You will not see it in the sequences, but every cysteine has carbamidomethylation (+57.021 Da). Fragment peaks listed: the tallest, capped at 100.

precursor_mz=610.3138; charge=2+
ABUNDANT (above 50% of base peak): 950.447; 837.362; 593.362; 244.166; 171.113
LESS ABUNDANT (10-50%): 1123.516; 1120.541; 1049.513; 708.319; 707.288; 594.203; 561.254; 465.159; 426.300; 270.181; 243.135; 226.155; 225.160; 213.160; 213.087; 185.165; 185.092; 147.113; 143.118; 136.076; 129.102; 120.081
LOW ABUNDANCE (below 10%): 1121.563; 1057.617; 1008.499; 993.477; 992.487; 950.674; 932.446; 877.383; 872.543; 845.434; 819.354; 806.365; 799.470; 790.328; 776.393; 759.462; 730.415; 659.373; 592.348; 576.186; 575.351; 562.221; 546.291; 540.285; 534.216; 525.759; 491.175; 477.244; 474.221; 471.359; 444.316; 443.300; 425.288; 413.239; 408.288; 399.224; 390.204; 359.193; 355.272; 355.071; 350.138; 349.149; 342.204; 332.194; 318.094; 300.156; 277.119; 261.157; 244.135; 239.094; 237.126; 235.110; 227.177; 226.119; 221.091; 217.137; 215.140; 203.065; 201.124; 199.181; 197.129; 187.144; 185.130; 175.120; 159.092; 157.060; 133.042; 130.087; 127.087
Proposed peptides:
1. VAVIQ(deam)FSDDPK: 0.99
Chemical formula: C55H86N12O19 | Calculated monoisotopic mass: 1218.6132 Da | Precursor mass error: -0.1 ppm | Taxon: Homo sapiens | Measured neutral mass: 1218.613 Da | Residues whose order the peaks leave open: none
Fragment matches: imm(F) 120.08, y(1)-H2O 129.10, y(1)-NH3 130.09, a(2) 143.12, y(1) 147.11, b(2) 171.11, int(DP-CO) 185.09, int(VI-CO) 185.17, int(SD) 203.07, int(DP) 213.09, int(VI) 213.16, int(IQ(deam)-CO) 215.14, y(2)-H2O 226.16, int(FS) 235.11, int(IQ(deam)) 243.14, y(2) 244.17, b(3) 270.18, int(Q(deam)F) 277.12, int(SDD) 318.09, int(VIQ(deam)) 342.20, y(3) 359.19, int(IQ(deam)F) 390.20, int(AVIQ(deam)) 413.24, int(FSDD) 465.16, y(4) 474.22, y(5) 561.25, b(6) 659.37, y(6) 708.32, y(7)-H2O 819.35, y(7) 837.36, y(8)-H2O 932.45, y(8) 950.45, y(9) 1049.51, y(10) 1120.54

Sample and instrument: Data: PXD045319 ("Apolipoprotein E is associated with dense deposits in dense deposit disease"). Taxon: Homo sapiens. Sample details: material: laser-microdissected glomeruli (FFPE kidney biopsy). The digesting enzyme was trypsin.